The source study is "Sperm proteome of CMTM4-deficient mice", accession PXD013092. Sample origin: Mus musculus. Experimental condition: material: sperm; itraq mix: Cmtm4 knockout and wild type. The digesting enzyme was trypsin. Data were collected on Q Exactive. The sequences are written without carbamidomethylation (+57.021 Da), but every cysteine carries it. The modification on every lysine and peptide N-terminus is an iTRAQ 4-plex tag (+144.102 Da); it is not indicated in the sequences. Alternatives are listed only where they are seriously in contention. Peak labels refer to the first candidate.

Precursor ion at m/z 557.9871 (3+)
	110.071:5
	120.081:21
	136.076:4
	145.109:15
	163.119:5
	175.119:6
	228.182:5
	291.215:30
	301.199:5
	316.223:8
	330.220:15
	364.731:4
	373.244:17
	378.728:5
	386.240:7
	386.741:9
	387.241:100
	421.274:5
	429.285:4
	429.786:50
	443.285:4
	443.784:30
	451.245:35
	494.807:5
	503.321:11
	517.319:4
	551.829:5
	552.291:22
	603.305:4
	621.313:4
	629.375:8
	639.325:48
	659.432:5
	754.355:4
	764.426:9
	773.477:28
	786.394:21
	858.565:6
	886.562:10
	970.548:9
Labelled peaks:
387.241	b4++
639.325	y4
451.245	y2
291.215	y1
443.784	b5++
773.477	b4
552.291	y3
786.394	y5
120.081	immonium F
330.220	b3++
145.109	intact tag
886.562	b5
629.375	internal-KENL
858.565	a5
378.728	b4-NH3++
659.432	b3
551.829	b7-H2O++
517.319	b6++
621.313	y4-H2O
First choice: LKENLFSTCK, 0.99
Mass error: +0.2 ppm | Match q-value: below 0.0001 | Taxon: Mus musculus | Residues whose order the peaks leave open: L1-E3